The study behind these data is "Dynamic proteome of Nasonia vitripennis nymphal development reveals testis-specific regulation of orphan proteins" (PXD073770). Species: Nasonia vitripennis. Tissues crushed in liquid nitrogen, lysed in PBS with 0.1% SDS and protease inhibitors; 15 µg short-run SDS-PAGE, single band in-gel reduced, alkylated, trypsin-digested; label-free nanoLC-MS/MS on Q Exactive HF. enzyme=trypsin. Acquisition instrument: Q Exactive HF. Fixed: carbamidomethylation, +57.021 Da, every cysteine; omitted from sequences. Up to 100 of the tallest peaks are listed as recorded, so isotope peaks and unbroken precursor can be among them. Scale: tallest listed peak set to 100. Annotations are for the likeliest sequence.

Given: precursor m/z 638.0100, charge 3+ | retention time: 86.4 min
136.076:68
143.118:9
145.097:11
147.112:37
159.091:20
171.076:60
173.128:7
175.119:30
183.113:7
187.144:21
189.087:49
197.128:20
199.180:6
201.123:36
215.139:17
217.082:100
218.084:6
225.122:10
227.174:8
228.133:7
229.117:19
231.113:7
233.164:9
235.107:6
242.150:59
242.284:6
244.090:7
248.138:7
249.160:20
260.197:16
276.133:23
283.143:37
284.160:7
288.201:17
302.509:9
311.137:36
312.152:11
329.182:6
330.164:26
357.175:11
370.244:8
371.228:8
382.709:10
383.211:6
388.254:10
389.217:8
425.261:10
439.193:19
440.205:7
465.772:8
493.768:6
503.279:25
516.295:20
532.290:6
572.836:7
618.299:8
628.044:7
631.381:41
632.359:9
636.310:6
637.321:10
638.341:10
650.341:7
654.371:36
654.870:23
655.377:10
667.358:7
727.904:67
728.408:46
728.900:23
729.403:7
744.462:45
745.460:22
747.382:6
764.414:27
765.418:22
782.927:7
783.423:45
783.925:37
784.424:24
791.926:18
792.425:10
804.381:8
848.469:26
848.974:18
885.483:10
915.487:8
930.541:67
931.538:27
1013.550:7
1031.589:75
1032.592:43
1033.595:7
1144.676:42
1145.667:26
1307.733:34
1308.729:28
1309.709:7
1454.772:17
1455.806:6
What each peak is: immonium Y = 136.076 | y1 = 147.112 | immonium W = 159.091 | int. LT-CO = 187.144 | a2 = 189.087 | int. LT-H2O = 197.128 | int. DL-CO = 201.123 | int. LT = 215.139 | b2 = 217.082 | b2+i = 218.084 | int. DL = 229.117 | int. LQ = 242.150 | int. DQ = 244.090 | int. QF-CO = 248.138 | y2 = 260.197 | int. QF = 276.133 | int. FY-CO = 283.143 | int. FY = 311.137 | b3-H2O = 312.152 | b3 = 330.164 | int. DLQ = 357.175 | y3-H2O = 370.244 | y3-NH3 = 371.228 | y3 = 388.254 | int. LQF = 389.217 | int. QFY = 439.193 | b4-H2O = 440.205 | y7(2+) = 465.772 | y4 = 503.279 | y8(2+) = 516.295 | y9(2+) = 572.836 | y5 = 631.381 | y10(2+) = 654.371 | y10(2+)+i = 654.870 | y10(2+)+2i = 655.377 | y11(2+) = 727.904 | y11(2+)+i = 728.408 | y6 = 744.462 | y6+i = 745.460 | y12-H2O(2+) = 782.927 | y12-NH3(2+) = 783.423 | y12-NH3(2+)+i = 783.925 | y12-NH3(2+)+2i = 784.424 | y12(2+) = 791.926 | y12(2+)+i = 792.425 | y13(2+) = 848.469 | y13(2+)+i = 848.974 | y7 = 930.541 | y7+i = 931.538 | y8 = 1031.589 | y8+i = 1032.592 | y8+2i = 1033.595 | y9 = 1144.676 | y10 = 1307.733 | y10+i = 1308.729 | y11 = 1454.772
Rank 1: TDLQFYLTWLKDQLK
Probability correct: 99%
Also possible: none close
Mods: none
Chemical formula: C91H138N20O25
Calculated mass: 1911.0142 Da
Bond coverage: 13 of 14
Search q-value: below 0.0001
From protein: ATPase V1 complex subunit H C-terminal domain-containing protein (100121857, A0A7M7HED7)
Position in protein: 167-181
Species: Nasonia vitripennis